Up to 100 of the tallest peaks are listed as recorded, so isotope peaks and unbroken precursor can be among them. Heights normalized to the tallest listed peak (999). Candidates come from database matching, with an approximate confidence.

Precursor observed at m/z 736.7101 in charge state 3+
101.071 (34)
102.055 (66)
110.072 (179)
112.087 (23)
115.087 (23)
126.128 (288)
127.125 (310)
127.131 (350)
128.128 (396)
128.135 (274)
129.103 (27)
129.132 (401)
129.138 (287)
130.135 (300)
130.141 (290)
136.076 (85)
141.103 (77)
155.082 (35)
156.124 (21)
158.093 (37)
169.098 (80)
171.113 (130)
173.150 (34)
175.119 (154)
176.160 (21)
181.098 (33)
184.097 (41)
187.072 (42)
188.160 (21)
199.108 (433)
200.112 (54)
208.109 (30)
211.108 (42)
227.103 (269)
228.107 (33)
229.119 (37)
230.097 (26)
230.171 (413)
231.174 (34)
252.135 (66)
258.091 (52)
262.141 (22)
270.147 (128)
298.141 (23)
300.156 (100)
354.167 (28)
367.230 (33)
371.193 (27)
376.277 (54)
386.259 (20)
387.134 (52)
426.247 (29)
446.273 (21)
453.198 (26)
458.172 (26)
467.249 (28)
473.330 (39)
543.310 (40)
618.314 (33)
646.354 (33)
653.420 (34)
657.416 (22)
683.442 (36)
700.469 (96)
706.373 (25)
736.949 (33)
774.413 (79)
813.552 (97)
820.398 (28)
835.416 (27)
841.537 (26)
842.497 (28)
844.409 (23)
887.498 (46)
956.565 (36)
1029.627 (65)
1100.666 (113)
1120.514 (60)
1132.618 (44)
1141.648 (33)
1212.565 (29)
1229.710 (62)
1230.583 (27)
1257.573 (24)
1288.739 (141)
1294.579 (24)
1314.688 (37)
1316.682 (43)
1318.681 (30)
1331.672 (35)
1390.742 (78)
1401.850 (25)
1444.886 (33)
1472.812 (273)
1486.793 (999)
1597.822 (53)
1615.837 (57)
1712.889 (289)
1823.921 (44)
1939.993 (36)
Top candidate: TPAPEPEPC(cam)EASELPAK(tmt)R, probability 0.99
Modifications: carbamidomethylation on C9 and a TMT 6/10/11-plex tag on K17
Calculated monoisotopic mass: 2207.1095 Da
Precursor mass error: -0.5 ppm
Bond coverage: 11 of 17
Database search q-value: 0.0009
Taxon: Homo sapiens
Observed mass: 2207.108 Da
Order not shown by the fragments: T1-P2, P4-E5, P8-C9, S12-E13, P15-K17
Peak annotations: y11 1486.793, b2 199.108, intact tag 230.171, tag reporter 129.132, tag reporter 128.128, tag reporter 127.131, tag reporter 127.125, tag reporter 130.135, tag reporter 130.141, y13 1712.889, tag reporter 126.128, tag reporter 129.138, tag reporter 128.135, internal-PE 227.103, y1 175.119, a2 171.113, b3 270.147, y8 1100.666, y5 813.552, y4 700.469, internal-PA 169.098, internal-PA-CO 141.103, imm E 102.055, b3-H2O 252.135, y7 1029.627, y9 1229.710, y12 1615.837, b2 13C 200.112, y12-H2O 1597.822, internal-PC(cam) 258.091, internal-EPC(cam) 387.134, y14-H2O 1823.921, y1-NH3 158.093, y4-NH3 683.442, intact tag 13C 231.174, internal-PE 13C 228.107, b2-H2O 181.098, internal-PEPE 453.198, internal-PC(cam)-CO 230.097, internal-PC(cam)EA 458.172, imm R-NH3 112.087, internal-APE 298.141

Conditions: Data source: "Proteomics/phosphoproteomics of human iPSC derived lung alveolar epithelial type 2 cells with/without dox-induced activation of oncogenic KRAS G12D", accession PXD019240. The sample was taken from Homo sapiens. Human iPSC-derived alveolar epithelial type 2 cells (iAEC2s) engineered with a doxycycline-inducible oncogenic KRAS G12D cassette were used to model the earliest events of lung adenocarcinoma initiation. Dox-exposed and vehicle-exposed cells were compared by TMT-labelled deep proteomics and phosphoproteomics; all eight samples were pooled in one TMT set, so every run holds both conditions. Sample conditions: strain: iPSC line with NKX2-1 GFP and SFTPC tdTomato reporters; material: iPSC-derived alveolar epithelial type 2 cells; genotype: doxycycline-inducible KRAS G12D in AAVS1; extract: whole proteome; tmt mix: doxycycline vs vehicle. The proteins were cleaved with trypsin. Mass spectrometer used: Q Exactive HF-X. These are deconvoluted peaks, so an ion of higher charge, the precursor included, can appear at its 1+ m/z.